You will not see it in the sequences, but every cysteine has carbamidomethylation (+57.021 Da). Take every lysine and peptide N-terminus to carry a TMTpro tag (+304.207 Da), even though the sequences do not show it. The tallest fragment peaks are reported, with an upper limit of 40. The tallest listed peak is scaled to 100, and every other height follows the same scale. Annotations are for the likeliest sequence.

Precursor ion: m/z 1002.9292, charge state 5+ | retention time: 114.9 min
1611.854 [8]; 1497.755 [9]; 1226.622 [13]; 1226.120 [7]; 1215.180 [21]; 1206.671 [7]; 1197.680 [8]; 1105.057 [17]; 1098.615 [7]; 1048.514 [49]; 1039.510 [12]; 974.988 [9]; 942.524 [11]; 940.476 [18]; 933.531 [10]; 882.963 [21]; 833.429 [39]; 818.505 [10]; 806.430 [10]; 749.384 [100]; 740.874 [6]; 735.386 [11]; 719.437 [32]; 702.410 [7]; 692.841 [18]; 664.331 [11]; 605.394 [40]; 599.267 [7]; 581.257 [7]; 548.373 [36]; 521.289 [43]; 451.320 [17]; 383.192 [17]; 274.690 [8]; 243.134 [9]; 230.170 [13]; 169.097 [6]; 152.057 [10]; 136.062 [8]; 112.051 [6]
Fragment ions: 451.320 = y1, 548.373 = y2, 274.690 = y2++, 605.394 = y3, 719.437 = y4, 818.505 = y5, 933.531 = y6, 1215.180 = y18++, 521.289 = b2, 664.331 = b10++, 692.841 = b11++, 1497.755 = b12, 749.384 = b12++, 833.429 = b14++, 882.963 = b15++, 940.476 = b16++, 1048.514 = b18++, 1105.057 = b19++, 1226.120 = b21++, 702.410 = y4-NH3, 1206.671 = y18-NH3++, 740.874 = b12-NH3++, 974.988 = b17-H2O++, 1039.510 = b18-H2O++, 169.097 = PA internal, 243.134 = EI internal, 383.192 = PAVD internal, 599.267 = PAVDSE internal, 942.524 = PPEKAD internal, 1226.622 = b21++ 13C
Possible sequences: {"TDPGTATNHQGLPAVDSEILEMPPEKADGVVEGIDVNGPK": 0.90}
Theoretical neutral mass: 5009.6114 Da
Explained intensity: 88%
Measured neutral mass: 5009.610 Da

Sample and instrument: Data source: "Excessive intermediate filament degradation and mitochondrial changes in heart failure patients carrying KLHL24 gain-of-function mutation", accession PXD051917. Sample species: Homo sapiens. The peptides come from proteins digested with trypsin. Spectra were acquired by HCD fragmentation; the instrument was Orbitrap Exploris 480.